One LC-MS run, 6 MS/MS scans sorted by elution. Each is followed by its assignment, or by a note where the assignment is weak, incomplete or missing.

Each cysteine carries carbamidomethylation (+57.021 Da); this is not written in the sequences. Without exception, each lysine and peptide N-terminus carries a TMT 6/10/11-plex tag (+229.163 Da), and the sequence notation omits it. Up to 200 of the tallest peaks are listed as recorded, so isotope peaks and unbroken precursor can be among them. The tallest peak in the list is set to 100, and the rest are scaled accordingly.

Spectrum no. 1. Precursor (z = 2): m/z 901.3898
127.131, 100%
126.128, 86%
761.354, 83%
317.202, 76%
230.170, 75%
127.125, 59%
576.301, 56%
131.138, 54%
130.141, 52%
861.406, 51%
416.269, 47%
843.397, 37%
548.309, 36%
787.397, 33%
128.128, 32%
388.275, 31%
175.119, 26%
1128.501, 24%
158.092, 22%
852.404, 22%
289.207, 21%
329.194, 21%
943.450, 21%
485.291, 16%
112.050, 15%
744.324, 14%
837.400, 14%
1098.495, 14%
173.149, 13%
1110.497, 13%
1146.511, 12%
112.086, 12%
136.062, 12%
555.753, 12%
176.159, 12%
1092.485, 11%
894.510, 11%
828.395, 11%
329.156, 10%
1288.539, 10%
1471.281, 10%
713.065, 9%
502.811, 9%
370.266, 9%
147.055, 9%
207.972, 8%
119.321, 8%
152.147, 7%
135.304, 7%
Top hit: SVCPGGSS(ph)PGSSSGGGR 0.75; SVCPGGS(ph)SPGSSSGGGR 0.15
The peaks do not settle the modification site.
Identified fragments (first sequence): 112.09 = Imm-R-NH3; 126.13 = reporter ion; 127.13 = reporter ion; 127.13 = reporter ion; 128.13 = reporter ion; 130.14 = reporter ion; 131.14 = reporter ion; 158.09 = y1-NH3; 175.12 = y1; 230.17 = cleaved tag; 289.21 = a1; 317.20 = b1; 329.16 = y4-NH3; 388.28 = a2; 416.27 = b2; 548.31 = a3; 576.30 = b3; 744.32 = y9-NH3; 761.35 = y9; 787.40 = b6; 852.40 = precursor-H3PO4++; 943.45 = b8-H3PO4; 1128.50 = y14-H3PO4; 1288.54 = y15-H3PO4

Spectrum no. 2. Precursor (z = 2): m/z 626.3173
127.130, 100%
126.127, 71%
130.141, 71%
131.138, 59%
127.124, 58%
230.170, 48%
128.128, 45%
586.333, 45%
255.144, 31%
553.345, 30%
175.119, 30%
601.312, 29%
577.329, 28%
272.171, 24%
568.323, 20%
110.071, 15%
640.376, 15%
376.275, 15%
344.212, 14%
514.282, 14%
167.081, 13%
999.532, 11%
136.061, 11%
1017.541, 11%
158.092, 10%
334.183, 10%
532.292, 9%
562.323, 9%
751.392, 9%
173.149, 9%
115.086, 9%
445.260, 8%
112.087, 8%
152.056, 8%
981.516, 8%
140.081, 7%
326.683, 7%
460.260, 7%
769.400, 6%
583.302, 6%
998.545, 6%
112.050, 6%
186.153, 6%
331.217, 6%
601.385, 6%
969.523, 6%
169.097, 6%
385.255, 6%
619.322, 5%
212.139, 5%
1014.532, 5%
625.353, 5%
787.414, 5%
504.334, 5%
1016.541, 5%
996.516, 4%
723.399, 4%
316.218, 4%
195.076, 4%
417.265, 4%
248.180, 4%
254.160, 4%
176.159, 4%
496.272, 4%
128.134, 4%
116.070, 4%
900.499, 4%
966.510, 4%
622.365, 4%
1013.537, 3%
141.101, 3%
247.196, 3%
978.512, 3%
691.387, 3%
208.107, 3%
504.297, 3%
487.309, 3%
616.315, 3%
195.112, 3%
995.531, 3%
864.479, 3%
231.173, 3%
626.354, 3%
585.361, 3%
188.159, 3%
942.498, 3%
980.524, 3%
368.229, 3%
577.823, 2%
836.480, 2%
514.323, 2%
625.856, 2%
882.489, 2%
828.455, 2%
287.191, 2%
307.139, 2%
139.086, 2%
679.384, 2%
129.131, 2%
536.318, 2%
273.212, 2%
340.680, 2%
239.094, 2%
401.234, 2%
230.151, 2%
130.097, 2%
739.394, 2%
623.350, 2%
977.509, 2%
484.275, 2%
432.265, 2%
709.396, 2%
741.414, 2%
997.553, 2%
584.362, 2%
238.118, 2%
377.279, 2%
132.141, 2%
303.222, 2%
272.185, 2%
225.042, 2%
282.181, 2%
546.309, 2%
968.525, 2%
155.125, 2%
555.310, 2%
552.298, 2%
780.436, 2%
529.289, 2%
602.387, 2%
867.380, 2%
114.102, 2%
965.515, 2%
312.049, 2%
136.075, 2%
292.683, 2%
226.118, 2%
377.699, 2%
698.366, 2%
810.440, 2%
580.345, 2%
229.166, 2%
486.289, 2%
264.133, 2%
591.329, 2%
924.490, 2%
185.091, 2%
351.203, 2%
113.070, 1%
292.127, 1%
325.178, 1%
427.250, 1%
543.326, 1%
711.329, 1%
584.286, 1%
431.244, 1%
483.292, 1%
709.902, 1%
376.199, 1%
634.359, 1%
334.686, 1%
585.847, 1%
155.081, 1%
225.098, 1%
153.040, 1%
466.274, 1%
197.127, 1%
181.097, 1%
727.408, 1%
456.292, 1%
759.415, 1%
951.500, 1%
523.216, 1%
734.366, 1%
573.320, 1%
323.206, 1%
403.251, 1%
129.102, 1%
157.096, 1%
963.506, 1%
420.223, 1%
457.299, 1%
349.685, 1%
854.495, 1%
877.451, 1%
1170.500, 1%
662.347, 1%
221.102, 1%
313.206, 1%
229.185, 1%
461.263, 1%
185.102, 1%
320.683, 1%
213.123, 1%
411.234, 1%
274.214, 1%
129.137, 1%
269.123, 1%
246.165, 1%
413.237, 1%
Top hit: NTSS(ph)PALPR 0.65; NTS(ph)SPALPR 0.35
The peaks do not settle the modification site.
Identified fragments (first sequence): 112.09 = Imm-R-NH3; 126.13 = reporter ion; 127.12 = reporter ion; 127.13 = reporter ion; 128.13 = reporter ion; 128.13 = reporter ion; 129.13 = reporter ion; 129.14 = reporter ion; 130.14 = reporter ion; 131.14 = reporter ion; 132.14 = reporter ion 13C; 158.09 = y1-NH3; 175.12 = y1; 230.17 = cleaved tag; 231.17 = cleaved tag 13C; 254.16 = y2-H2O; 255.14 = y2-NH3; 272.17 = y2; 282.18 = int PAL; 316.22 = a1; 344.21 = b1; 368.23 = y3-NH3; 385.26 = y3; 417.27 = a2; 427.25 = b2-H2O; 445.26 = b2; 456.29 = y4; 504.30 = a3; 514.28 = b3-H2O; 532.29 = b3; 536.32 = y5-NH3; 553.35 = y5; 577.33 = precursor-H3PO4++; 601.31 = b4-H3PO4; 622.37 = y6-H3PO4; 698.37 = b5-H3PO4; 709.40 = y7-H3PO4; 769.40 = b6-H3PO4; 810.44 = y8-H3PO4; 867.38 = b6; 882.49 = b7-H3PO4

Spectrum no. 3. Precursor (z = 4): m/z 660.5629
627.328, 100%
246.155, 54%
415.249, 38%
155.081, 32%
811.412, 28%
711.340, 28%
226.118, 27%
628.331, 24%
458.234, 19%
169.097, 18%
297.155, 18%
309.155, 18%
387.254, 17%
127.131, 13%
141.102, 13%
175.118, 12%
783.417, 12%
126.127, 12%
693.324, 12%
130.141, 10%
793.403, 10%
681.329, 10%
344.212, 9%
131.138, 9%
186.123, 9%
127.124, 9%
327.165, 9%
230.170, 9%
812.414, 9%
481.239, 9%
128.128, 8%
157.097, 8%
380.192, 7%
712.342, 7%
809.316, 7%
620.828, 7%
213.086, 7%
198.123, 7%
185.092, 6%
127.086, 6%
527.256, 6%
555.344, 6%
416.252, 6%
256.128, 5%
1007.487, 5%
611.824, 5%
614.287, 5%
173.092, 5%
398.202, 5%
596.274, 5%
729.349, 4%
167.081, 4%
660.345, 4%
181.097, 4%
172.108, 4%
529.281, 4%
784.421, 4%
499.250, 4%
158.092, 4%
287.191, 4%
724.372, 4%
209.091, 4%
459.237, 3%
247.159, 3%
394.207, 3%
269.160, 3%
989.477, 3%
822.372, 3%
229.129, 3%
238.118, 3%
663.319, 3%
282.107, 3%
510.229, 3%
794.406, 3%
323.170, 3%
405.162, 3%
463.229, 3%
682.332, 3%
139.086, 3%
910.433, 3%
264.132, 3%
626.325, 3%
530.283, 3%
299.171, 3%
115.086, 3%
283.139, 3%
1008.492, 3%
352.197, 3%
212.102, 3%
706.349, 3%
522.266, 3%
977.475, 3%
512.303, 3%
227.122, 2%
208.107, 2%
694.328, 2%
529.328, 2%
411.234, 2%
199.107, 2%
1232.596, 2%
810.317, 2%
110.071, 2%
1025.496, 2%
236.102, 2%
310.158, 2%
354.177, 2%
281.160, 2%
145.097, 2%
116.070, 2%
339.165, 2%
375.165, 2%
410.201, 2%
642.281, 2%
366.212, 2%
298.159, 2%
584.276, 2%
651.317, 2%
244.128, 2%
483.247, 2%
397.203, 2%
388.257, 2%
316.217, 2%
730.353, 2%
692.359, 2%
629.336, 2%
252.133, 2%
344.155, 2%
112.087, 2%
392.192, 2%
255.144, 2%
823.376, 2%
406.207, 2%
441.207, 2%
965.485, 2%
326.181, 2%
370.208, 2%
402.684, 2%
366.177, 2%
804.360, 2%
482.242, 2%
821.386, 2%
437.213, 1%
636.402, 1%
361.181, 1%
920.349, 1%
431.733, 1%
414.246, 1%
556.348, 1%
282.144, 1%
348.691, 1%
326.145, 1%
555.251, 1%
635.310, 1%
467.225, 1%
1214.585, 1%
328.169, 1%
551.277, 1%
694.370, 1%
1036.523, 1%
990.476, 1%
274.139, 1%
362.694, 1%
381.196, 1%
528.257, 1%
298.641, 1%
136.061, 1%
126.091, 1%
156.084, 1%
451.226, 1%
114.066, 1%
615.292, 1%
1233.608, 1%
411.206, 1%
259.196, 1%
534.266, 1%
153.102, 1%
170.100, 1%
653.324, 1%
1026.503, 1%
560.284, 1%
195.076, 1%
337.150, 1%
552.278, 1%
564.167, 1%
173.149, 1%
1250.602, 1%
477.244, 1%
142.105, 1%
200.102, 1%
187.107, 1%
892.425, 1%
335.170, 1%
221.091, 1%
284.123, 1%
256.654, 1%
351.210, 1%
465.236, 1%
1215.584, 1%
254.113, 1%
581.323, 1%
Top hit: GGAPDPSPGATATPGAPAQPSS(ph)PDAR 0.98
Intensity explained: 74%
Identified fragments: 112.09 = Imm-R-NH3; 126.13 = reporter ion; 127.09 = int PG-CO; 127.12 = reporter ion; 127.13 = reporter ion; 128.13 = reporter ion; 130.14 = reporter ion; 131.14 = reporter ion; 141.10 = int AP-CO; 142.11 = int AP-CO 13C; 145.10 = int AT-CO; 155.08 = int PG; 156.08 = int PG 13C; 157.10 = int PS-CO; 158.09 = y1-NH3; 167.08 = int PS-H2O; 169.10 = int AP; 170.10 = int AP 13C; 172.11 = int AQ-CO; 173.09 = int AT; 175.12 = y1; 181.10 = y3++; 185.09 = int PS; 198.12 = int QP-CO; 199.11 = int TP; 200.10 = int AQ; 213.09 = int PD; 226.12 = int QP; 227.12 = int QP 13C; 229.13 = y2-NH3; 230.17 = cleaved tag; 238.12 = int TPG-H2O; 244.13 = int ATA; 246.16 = y2; 247.16 = y2 13C; 256.13 = int TPG; 259.20 = a1; 264.13 = y5-H3PO4++; 274.14 = int TAT; 282.14 = int PSP; 284.12 = int APD; 287.19 = b1; 297.16 = int PAQ; 298.16 = int PAQ 13C; 316.22 = a2; 323.17 = int PGAP; 327.17 = int PGAT; 328.17 = int PGAT 13C; 339.17 = int PSPG; 344.16 = y3-NH3; 344.21 = b2; 361.18 = y3; 387.25 = a3; 388.26 = a3 13C; 394.21 = int PAQP; 398.20 = int PGATA; 405.16 = y7++; 410.20 = int PSPGA; 415.25 = b3; 416.25 = b3 13C; 441.21 = y4-NH3; 458.23 = y4; 459.24 = y4 13C; 481.24 = int PAQPS; 482.24 = int PAQPS 13C; 499.25 = int PGATAT; 512.30 = b4; 522.27 = int PGAPAQ; 527.26 = y5-H3PO4; 528.26 = y5-H3PO4 13C; 564.17 = int PSS(ph)PD; 614.29 = y6-H3PO4; 615.29 = y6-H3PO4 13C; 627.33 = b5; 628.33 = b5 13C; 629.34 = b5 13C2; 711.34 = y7-H3PO4; 712.34 = y7-H3PO4 13C; 783.42 = a7; 784.42 = a7 13C; 793.40 = b7-H2O; 794.41 = b7-H2O 13C; 809.32 = y7; 810.32 = y7 13C; 811.41 = b7; 812.41 = b7 13C; 910.43 = y9-H3PO4; 920.35 = y8-NH3; 965.49 = b9; 1007.49 = y10-H3PO4; 1008.49 = y10-H3PO4 13C; 1036.52 = b10; 1232.60 = y13-H3PO4; 1233.61 = y13-H3PO4 13C

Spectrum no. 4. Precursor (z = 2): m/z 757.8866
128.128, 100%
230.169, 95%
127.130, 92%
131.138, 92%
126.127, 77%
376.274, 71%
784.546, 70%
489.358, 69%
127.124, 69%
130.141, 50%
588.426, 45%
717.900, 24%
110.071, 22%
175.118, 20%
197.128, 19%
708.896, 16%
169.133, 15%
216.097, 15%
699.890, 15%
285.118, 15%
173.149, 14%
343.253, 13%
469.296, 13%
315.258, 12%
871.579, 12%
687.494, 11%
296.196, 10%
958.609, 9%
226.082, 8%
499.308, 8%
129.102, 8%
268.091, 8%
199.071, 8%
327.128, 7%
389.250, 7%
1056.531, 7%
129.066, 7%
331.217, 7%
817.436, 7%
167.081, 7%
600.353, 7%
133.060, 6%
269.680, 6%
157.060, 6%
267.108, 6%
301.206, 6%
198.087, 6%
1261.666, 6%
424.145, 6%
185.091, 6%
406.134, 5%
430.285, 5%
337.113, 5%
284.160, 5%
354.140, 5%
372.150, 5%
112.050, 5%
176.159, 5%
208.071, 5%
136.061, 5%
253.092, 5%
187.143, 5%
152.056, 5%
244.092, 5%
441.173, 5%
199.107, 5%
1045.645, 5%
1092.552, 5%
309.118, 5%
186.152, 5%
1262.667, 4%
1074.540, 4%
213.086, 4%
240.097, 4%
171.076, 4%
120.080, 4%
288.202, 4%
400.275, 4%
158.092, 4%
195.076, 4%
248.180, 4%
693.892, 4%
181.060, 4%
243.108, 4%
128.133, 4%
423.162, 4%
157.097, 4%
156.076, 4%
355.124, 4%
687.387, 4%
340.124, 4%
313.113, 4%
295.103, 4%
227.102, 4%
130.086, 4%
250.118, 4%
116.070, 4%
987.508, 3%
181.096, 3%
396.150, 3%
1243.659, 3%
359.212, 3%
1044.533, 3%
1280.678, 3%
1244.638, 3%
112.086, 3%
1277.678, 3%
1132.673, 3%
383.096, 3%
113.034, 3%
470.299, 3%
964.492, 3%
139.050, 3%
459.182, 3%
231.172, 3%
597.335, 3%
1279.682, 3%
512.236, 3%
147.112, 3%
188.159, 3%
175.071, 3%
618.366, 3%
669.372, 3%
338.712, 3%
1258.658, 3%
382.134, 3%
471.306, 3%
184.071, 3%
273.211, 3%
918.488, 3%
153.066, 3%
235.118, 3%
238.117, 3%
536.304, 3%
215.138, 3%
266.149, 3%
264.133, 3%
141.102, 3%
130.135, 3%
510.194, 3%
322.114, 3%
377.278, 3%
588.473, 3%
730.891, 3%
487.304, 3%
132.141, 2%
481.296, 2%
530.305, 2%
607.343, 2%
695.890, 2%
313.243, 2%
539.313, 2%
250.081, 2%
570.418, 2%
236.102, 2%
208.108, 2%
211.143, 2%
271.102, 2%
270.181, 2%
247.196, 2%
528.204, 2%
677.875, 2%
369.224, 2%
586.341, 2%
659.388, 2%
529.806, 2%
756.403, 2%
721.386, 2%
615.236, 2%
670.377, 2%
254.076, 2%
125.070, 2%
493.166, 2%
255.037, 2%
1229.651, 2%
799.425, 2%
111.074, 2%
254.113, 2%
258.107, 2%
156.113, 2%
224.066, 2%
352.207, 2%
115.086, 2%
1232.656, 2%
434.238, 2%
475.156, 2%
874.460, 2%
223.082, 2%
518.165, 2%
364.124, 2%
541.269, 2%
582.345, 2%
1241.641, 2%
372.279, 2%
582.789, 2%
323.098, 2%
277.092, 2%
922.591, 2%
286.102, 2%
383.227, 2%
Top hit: ISS(ph)TPTTETIR 0.45; ISST(ph)PTTETIR 0.40
The peaks do not settle the modification site.
Identified fragments (first sequence): 112.09 = Imm-R-NH3; 126.13 = reporter ion; 127.12 = reporter ion; 127.13 = reporter ion; 128.13 = reporter ion; 128.13 = reporter ion; 130.14 = reporter ion; 130.14 = reporter ion; 131.14 = reporter ion; 132.14 = reporter ion 13C; 158.09 = y1-NH3; 175.12 = y1; 230.17 = cleaved tag; 231.17 = cleaved tag 13C; 288.20 = y2; 315.26 = a1; 343.25 = b1; 389.25 = y3; 430.29 = b2; 499.31 = b3-H3PO4; 600.35 = b4-H3PO4; 708.90 = precursor-H3PO4++; 799.43 = y7-H2O; 817.44 = y7; 918.49 = y8; 987.51 = y9-H3PO4; 1074.54 = y10-H3PO4

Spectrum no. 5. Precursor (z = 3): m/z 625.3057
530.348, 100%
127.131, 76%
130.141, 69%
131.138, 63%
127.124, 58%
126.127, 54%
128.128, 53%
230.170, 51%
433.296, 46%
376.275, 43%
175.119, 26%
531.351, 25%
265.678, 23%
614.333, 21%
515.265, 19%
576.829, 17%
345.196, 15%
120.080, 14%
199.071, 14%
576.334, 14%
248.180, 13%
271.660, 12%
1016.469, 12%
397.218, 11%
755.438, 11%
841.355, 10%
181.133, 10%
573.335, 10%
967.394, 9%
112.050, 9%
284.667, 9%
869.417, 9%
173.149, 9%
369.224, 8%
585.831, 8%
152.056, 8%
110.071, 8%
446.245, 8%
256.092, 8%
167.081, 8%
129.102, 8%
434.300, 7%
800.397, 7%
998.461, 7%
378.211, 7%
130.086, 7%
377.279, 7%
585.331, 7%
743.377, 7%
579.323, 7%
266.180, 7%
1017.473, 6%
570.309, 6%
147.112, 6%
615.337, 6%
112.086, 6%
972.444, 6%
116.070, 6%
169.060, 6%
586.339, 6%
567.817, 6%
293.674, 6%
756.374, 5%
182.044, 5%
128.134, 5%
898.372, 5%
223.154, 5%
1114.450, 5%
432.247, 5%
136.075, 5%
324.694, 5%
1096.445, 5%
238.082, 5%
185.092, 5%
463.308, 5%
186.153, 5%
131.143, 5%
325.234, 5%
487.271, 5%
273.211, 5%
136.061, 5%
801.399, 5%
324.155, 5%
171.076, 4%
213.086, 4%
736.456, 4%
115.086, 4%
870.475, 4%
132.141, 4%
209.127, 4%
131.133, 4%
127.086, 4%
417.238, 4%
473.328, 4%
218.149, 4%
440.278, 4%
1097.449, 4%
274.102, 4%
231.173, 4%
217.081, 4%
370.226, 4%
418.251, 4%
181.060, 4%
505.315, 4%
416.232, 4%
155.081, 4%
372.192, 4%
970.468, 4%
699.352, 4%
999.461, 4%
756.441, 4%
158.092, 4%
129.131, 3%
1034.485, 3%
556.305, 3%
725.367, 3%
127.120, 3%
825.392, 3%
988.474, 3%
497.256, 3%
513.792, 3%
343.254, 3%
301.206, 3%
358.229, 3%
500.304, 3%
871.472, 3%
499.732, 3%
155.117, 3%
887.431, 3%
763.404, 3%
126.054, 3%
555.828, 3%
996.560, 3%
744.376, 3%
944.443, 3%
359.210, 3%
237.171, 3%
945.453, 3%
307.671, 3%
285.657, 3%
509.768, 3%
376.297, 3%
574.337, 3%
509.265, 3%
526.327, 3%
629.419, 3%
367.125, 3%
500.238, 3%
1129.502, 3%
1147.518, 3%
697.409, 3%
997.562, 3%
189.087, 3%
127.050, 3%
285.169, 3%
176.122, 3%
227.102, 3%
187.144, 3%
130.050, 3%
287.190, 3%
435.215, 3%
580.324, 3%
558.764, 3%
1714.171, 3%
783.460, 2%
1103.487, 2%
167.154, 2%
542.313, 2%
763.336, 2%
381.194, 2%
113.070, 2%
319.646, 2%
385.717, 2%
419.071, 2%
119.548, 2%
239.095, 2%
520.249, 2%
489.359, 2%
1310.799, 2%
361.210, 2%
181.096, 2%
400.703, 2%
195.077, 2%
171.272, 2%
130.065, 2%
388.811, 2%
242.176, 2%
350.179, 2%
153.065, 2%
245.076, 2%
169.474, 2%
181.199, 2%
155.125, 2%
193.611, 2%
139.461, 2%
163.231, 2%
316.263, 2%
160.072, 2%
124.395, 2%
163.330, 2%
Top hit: DTS(ph)VEGSEMVPGK 0.98
Intensity explained: 56%
Identified fragments: 126.13 = reporter ion; 127.12 = reporter ion; 127.12 = reporter ion; 127.13 = reporter ion; 128.13 = reporter ion; 128.13 = reporter ion; 129.13 = reporter ion; 130.14 = reporter ion; 131.13 = reporter ion; 131.14 = reporter ion; 131.14 = reporter ion; 132.14 = reporter ion 13C; 230.17 = cleaved tag; 231.17 = cleaved tag 13C; 256.09 = int EGS-H2O; 265.68 = y3++; 266.18 = y3++ 13C; 274.10 = int EGS; 345.20 = b1; 376.28 = y1; 377.28 = y1 13C; 418.25 = a2; 433.30 = y2; 434.30 = y2 13C; 446.25 = b2; 515.27 = b3-H3PO4; 530.35 = y3; 531.35 = y3 13C; 614.33 = b4-H3PO4; 615.34 = b4-H3PO4 13C; 629.42 = y4; 743.38 = b5-H3PO4; 744.38 = b5-H3PO4 13C; 800.40 = b6-H3PO4; 801.40 = b6-H3PO4 13C; 841.36 = b5; 887.43 = b7-H3PO4; 898.37 = b6; 967.39 = b7-H2O; 1016.47 = b8-H3PO4; 1017.47 = b8-H3PO4 13C; 1096.45 = b8-H2O; 1097.45 = b8-H2O 13C; 1114.45 = b8; 1147.52 = b9-H3PO4

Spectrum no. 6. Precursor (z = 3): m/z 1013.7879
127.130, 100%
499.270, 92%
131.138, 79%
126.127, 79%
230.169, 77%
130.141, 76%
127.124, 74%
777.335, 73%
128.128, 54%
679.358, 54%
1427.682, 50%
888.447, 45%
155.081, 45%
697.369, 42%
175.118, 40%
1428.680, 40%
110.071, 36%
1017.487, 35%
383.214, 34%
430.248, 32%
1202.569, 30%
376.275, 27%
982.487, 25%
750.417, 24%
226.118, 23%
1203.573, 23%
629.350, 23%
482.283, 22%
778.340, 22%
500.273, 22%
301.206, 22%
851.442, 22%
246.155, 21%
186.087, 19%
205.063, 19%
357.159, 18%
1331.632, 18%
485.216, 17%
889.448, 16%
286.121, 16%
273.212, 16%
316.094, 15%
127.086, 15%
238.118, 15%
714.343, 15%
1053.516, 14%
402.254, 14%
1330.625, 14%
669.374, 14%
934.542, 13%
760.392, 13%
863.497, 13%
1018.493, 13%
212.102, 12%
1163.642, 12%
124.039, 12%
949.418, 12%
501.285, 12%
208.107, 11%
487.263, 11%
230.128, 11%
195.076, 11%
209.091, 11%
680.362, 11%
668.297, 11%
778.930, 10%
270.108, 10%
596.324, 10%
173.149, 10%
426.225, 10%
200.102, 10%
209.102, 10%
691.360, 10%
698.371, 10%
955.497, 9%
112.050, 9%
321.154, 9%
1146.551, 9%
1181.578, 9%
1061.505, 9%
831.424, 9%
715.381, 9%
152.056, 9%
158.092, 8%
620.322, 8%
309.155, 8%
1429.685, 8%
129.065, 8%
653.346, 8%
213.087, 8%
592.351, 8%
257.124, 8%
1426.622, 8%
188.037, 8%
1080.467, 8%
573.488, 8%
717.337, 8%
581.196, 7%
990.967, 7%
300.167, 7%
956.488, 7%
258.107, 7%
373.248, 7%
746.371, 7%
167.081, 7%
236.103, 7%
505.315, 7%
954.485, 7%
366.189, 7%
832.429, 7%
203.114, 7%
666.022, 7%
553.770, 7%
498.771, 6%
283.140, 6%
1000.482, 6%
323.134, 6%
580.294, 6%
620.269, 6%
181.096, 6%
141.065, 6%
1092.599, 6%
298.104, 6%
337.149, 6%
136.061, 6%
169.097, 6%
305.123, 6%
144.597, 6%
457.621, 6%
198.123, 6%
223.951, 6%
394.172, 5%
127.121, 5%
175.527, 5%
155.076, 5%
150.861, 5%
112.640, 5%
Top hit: AES(ph)PTPGMAQGM(ox)EPGAGQEGAMFVHAR 0.98
Intensity explained: 71%
Identified fragments: 110.07 = Imm-H; 126.13 = reporter ion; 127.09 = int PG-CO; 127.12 = reporter ion; 127.12 = reporter ion; 127.13 = reporter ion; 128.13 = reporter ion; 129.07 = int GA; 130.14 = reporter ion; 131.14 = reporter ion; 155.08 = int PG; 158.09 = y1-NH3; 175.12 = y1; 186.09 = int QG; 200.10 = int AQ; 205.06 = int GM(ox); 209.10 = int HA; 226.12 = int PGA; 230.17 = cleaved tag; 246.16 = y2; 257.12 = int AQG; 258.11 = int QE; 273.21 = a1; 283.14 = int PGAG; 286.12 = int PGM; 301.21 = b1; 357.16 = int PGMA; 366.19 = y3-NH3; 383.21 = y3; 402.25 = a2; 430.25 = b2; 482.28 = y4; 485.22 = int PGMAQ; 499.27 = b3-H3PO4; 500.27 = b3-H3PO4 13C; 596.32 = b4-H3PO4; 629.35 = y5; 697.37 = b5-H3PO4; 698.37 = b5-H3PO4 13C; 714.34 = y14++; 760.39 = y6; 777.34 = b5-H2O; 778.34 = b5-H2O 13C; 831.42 = y7; 832.43 = y7 13C; 851.44 = b7-H3PO4; 888.45 = y8; 889.45 = y8 13C; 949.42 = b7; 982.49 = b8-H3PO4; 1017.49 = y9; 1018.49 = y9 13C; 1053.52 = b9-H3PO4; 1080.47 = b8; 1181.58 = b10-H3PO4; 1202.57 = y11; 1203.57 = y11 13C; 1330.63 = y13; 1331.63 = y13 13C; 1427.68 = y14; 1428.68 = y14 13C; 1429.69 = y14 13C2

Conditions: Taxon: Homo sapiens. The enzyme used for digestion was trypsin. Tandem mass spectra were obtained on Q Exactive.